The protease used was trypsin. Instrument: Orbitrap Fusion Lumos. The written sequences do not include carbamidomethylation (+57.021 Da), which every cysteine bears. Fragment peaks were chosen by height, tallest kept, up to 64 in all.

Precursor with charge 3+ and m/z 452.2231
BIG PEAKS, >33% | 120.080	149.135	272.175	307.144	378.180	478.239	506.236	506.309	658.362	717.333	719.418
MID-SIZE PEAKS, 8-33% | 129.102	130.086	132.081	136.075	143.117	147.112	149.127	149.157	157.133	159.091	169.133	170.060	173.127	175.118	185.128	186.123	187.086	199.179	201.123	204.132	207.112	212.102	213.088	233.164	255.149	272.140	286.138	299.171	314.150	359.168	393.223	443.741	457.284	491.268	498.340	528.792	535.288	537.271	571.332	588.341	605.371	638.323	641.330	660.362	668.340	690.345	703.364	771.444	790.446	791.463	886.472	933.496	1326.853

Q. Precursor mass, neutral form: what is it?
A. 1353.647 Da; that is (m/z − 1.00728) times 3.

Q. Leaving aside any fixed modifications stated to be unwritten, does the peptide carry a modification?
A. No modification to report.

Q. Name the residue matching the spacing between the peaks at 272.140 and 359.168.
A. Observed 87.028, residue mass 87.032, matched to serine (S).

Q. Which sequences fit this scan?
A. RDSFPNFLACK, very strong, 99%

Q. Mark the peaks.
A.
mz,ion
120.08,imm F
506.24,b4
378.18,y3
478.24,a4
307.14,y2
717.33,b6
359.17,b3
147.11,y1
491.27,y4
129.10,y1-18
130.09,y1-17
272.14,b2
638.32,y5
Probably co-isolated: LANVLFAR/2 at m/z 452.27, with y1 175.12, b2 185.13, b3 299.17, y3 393.22, y4 506.31, y6 719.42